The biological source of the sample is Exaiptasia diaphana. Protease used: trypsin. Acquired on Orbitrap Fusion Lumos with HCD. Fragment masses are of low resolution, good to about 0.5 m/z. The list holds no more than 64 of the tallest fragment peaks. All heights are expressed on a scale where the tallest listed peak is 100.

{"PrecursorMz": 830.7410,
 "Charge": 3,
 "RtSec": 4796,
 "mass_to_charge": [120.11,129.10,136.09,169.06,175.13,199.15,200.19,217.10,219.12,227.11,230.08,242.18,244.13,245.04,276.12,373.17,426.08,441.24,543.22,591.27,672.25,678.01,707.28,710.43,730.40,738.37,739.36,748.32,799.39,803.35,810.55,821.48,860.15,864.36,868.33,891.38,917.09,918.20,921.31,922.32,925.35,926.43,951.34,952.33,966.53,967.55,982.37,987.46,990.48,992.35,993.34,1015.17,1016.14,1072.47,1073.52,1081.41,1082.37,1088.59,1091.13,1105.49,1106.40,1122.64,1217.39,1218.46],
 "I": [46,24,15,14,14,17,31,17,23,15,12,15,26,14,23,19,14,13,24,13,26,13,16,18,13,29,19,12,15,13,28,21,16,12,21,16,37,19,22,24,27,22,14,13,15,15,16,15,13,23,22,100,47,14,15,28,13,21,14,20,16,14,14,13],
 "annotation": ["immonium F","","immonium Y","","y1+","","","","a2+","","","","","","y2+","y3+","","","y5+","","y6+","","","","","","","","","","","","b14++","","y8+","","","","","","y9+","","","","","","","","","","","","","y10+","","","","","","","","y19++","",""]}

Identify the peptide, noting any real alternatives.
1. VFNDYM[+15.9949]VFKEEFGPVEGLPTR (near certain)

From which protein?
Pyruvate carboxylase (A0A913X010), residues 1035 to 1055.

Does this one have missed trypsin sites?
Cleavage did not occur after K9; the total is 1.

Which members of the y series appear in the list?
y1, y2, y3, y5, y6, y8, y9, y10 and y19.